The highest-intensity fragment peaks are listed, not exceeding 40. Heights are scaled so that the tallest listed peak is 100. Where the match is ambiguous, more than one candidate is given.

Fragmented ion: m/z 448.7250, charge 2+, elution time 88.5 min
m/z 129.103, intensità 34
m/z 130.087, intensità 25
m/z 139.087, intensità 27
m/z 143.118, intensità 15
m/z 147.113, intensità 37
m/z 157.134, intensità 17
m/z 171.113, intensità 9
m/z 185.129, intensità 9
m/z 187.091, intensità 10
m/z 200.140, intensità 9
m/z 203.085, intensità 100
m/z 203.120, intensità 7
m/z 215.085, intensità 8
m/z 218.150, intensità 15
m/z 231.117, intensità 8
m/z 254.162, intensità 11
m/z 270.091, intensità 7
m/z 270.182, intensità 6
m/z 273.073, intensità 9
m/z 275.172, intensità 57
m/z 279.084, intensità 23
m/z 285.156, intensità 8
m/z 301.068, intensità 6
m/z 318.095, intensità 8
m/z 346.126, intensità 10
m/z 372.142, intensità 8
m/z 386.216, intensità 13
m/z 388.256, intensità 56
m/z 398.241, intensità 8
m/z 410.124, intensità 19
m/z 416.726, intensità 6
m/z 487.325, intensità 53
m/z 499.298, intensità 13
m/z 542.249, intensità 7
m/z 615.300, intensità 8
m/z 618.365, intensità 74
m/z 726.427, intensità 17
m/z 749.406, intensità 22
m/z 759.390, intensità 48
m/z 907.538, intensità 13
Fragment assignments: 147.113 = y1 +K, 218.150 = y2 +A, 275.172 = y3 +G, 388.256 = y4 +L, 487.325 = y5 +V, 618.365 = y6 +M, 749.406 = y7 +M, 279.084 = b2 +M(+15.99)M, 410.124 = b3 +M, 129.103 = y1-H2O, 130.087 = y1-NH3, 200.140 = y2-H2O, 215.085 = b2-CH4SO, 346.126 = b3-CH4SO, 615.300 = b6-CH4SO, 416.726 = p-CH4SO^2, 143.118 = int LG-CO, 171.113 = int LG, 203.120 = int MV-CO, 231.117 = int MV, 270.182 = int VLG
Top hit: M(+15.99)MMVLGAK (near certain, 98%)
Formula: C37H69N9O10S3 | Mass error: +2.8 ppm | Matched intensity: 60% | Bonds covered: 7 of 7 | Taxon: Homo sapiens

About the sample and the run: Organism of origin: Homo sapiens. Recorded for this sample: strain: HEK293T; material: cells; method: Q Exactive, data-dependent MS/MS. Digestion protease: trypsin. Fragmentation was done with HCD.